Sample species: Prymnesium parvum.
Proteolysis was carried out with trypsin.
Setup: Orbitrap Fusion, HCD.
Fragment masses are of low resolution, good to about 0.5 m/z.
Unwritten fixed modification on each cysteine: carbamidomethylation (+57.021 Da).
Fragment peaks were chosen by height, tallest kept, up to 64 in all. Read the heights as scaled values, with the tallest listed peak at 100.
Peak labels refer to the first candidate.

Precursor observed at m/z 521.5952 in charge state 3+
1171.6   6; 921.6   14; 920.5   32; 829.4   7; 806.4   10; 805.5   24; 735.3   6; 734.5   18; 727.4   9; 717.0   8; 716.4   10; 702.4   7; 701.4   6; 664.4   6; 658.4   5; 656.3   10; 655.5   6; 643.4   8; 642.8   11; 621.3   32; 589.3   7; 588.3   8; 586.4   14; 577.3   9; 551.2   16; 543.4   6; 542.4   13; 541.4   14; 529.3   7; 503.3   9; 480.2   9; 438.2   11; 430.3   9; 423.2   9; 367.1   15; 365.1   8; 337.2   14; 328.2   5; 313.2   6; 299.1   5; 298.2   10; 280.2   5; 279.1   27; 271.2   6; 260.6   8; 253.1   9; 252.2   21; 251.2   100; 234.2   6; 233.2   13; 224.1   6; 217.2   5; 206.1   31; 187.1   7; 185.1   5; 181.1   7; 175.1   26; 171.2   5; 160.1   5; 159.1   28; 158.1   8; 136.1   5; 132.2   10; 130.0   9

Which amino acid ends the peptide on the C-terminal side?
R, arginine.

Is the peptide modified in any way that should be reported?
None to report.

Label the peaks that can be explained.
y1 (175.1); y3 (423.2); y4(2+) (260.6); y5 (621.3); y6 (734.5); y7 (805.5); y8 (920.5); y9(2+) (529.3); y11 (1171.6); y11(2+) (586.4); y12(2+) (642.8); y13(2+) (716.4); b2 (279.1); b8 (829.4); y1-17 (158.1); y4-17 (503.3); y11-18(2+) (577.3); a2 (251.2); y6 isotope (735.3); y7 isotope (806.4); y8 isotope (921.6)

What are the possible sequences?
1) MFLGGHDALTPTFR	confident, 99%

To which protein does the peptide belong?
Vacuolar protein sorting-associated protein 26 (AB1Y20_009644, A0AB34K544), residues 253 to 266.